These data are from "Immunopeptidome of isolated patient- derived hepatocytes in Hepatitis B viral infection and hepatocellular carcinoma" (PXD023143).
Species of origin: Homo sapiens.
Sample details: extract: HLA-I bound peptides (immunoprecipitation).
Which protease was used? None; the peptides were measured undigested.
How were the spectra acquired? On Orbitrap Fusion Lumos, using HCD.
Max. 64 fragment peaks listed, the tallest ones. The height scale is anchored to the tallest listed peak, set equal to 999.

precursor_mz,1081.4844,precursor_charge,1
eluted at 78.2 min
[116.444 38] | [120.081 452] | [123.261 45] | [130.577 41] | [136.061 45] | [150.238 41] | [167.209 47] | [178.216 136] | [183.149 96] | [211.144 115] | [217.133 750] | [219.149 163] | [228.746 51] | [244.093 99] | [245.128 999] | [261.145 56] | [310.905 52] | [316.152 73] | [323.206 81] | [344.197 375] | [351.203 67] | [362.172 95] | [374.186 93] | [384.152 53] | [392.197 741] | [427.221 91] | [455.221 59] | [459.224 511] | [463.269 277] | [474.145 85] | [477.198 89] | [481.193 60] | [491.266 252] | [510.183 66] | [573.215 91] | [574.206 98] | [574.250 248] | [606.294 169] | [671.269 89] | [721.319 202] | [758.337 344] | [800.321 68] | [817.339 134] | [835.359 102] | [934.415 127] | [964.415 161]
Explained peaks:
Imm-F 120.081
a2+ 217.133
int NE 244.093
b2+ 245.128
int PFV 344.197
int FVD 362.172
b3+ 392.197
int PFVD 459.224
a4+ 463.269
int DDNE 474.145
int FVDD 477.198
b4+ 491.266
y5-H2O+ 573.215
int PFVDD 574.250
b5+ 606.294
b6+ 721.319
b7+ 835.359
y8+ 934.415
Ranking:
#1 FPFVDDNEV (0.99)
Modified residues: none
Elemental formula: C50H68N10O17
Monoisotopic mass: 1080.4764 Da
Backbone bonds with an ion: 7 of 8
Protein match: Nuclear factor erythroid 2-related factor 2 (NFE2L2, Q16236)